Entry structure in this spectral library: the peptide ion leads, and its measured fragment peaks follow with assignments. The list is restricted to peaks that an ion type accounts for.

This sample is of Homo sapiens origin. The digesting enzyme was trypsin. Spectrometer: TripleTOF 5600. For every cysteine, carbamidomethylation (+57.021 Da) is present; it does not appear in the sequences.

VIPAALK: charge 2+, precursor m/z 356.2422
86.095, int 725 [immonium L/I]
147.112, int 385 [y1]
169.099, int 303 [internal-PA]
185.165, int 3620 [a2]
213.160, int 2079 [b2]
250.168, int 1435 [y5++]
260.199, int 235 [y2]
353.220, int 778 [internal-IPAA]
402.269, int 574 [y4]
499.328, int 9999 [y5]
612.408, int 300 [y6]
ID confidence: 0.95